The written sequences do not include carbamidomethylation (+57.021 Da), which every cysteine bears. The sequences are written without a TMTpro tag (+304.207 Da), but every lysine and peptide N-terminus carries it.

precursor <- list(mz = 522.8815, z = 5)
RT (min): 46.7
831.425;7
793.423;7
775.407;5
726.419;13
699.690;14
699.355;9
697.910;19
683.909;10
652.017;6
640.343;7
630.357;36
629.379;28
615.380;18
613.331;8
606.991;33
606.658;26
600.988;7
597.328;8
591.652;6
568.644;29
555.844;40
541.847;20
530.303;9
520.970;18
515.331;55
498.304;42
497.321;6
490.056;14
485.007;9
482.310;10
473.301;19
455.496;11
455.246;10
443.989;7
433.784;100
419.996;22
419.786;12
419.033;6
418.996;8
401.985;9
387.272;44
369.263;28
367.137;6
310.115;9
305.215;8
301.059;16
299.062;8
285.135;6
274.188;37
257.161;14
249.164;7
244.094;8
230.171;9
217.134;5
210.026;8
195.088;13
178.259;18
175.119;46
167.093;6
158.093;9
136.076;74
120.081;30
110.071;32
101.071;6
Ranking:
#1 KEPFFHGHDNYDQLVR (99%)
Elemental formula: C107[13C]14H178N28[15N]4O32; Precursor error: +2.9 ppm; Share of listed intensity explained: 76%; Protein: Casein kinase II subunit alpha (Csnk2a1, Q60737); Location: 229-244; Protein's organism: Mus musculus; Order not fixed by the main ion series: none
Ions assigned:
831.425;7 ?
793.423;7 y6
775.407;5 y6-H2O
726.419;13 b7++
699.690;14 b12+++ iso1
699.355;9 b12+++
697.910;19 b6++
683.909;10 ?
652.017;6 ?
640.343;7 ?
630.357;36 y5
629.379;28 b5++
615.380;18 ?
613.331;8 y5-NH3
606.991;33 b10+++ iso1
606.658;26 b10+++
600.988;7 ?
597.328;8 ?
591.652;6 ?
568.644;29 b9+++
555.844;40 b4++
541.847;20 ?
530.303;9 b8+++
520.970;18 ?
515.331;55 y4
498.304;42 y4-NH3
497.321;6 y4-H2O
490.056;14 ?
485.007;9 ?
482.310;10 b3++
473.301;19 b3-H2O++
455.496;11 ?
455.246;10 ?
443.989;7 ?
433.784;100 b2++
419.996;22 ?
419.786;12 ?
419.033;6 ?
418.996;8 ?
401.985;9 ?
387.272;44 y3
369.263;28 b1++
367.137;6 internal HDN
310.115;9 internal GHD
305.215;8 intact tag
301.059;16 ?
299.062;8 ?
285.135;6 internal FH
274.188;37 y2
257.161;14 y2-NH3
249.164;7 ?
244.094;8 internal DQ
230.171;9 ?
217.134;5 ?
210.026;8 ?
195.088;13 internal HG
178.259;18 ?
175.119;46 y1
167.093;6 internal HG-CO
158.093;9 y1-NH3
136.076;74 imm. Y
120.081;30 imm. F
110.071;32 imm. H
101.071;6 imm. Q

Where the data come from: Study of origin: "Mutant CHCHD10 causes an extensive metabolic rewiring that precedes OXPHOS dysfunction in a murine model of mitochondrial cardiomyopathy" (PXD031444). Organism of origin: Mus musculus. Recorded for this sample: material: heart. Digested with trypsin. Acquisition details: instrument Orbitrap Fusion Lumos, fragmentation HCD.